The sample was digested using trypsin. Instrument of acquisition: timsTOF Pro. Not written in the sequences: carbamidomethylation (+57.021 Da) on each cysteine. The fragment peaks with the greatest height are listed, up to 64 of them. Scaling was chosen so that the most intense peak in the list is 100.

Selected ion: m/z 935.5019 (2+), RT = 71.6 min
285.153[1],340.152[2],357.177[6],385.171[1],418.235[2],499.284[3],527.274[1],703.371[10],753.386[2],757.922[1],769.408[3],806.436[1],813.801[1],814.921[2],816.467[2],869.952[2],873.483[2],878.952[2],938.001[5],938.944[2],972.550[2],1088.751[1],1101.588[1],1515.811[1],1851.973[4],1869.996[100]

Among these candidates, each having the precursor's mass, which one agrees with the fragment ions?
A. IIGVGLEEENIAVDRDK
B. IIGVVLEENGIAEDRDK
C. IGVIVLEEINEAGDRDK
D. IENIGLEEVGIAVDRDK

D, namely IENIGLEEVGIAVDRDK. Matched b and y fragment ions: 4 for A, 2 for B, 2 for C and 10 for D.

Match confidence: 99%
Assignments:
* 285.153 = int(NIG)
* 340.152 = b3-17
* 357.177 = b3
* 418.235 = y3
* 499.284 = a5
* 527.274 = b5
* 703.371 = y6
* 769.408 = b7
* 816.467 = y7
* 869.952 = y16-18^2
* 873.483 = y8
* 878.952 = y16^2
* 972.550 = y9
* 1101.588 = y10
* 1869.996 = p